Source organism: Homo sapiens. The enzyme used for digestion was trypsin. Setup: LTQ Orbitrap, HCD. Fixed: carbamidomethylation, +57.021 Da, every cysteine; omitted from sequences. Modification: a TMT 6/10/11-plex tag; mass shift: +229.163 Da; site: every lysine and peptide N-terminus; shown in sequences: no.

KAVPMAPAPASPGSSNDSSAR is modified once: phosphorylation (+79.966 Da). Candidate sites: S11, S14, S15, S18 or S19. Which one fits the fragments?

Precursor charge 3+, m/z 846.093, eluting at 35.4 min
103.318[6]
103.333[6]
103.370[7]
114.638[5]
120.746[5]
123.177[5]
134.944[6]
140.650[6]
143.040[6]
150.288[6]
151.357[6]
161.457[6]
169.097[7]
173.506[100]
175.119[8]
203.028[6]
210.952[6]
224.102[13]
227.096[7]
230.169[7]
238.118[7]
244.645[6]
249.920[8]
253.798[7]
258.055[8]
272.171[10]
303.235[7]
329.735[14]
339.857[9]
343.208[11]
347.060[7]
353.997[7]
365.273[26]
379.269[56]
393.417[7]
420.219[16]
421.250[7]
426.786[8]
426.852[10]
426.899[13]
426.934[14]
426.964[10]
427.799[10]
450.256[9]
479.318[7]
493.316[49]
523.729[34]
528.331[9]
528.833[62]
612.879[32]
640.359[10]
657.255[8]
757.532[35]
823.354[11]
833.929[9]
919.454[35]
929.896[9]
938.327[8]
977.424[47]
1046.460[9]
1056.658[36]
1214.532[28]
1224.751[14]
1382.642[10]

site: S11 | peptide: KAVPMAPAPAS[Phospho]PGSSNDSSAR. Agreement with y8 at 823.354 and y10 at 977.424 is found for S11 but not for S14. y8 at 823.354 and y10 at 977.424 can be explained by S11 but not by S15. The assignment to S11 agrees with y4 at 420.219, y8 at 823.354 and y10 at 977.424, while the assignment to S18 does not.

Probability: 99%
Interpreted peaks:
  169.097 internal-AP
  175.119 y1
  230.169 cleaved tag
  329.735 b2 2+
  379.269 b3 2+
  420.219 y4
  427.799 b4 2+
  493.316 b5 2+
  523.729 y11-H3PO4 2+
  528.833 b6 2+
  612.879 b8 2+
  757.532 b3
  823.354 y8
  977.424 y10
  1056.658 b6
  1214.532 y13-H3PO4
  1224.751 b8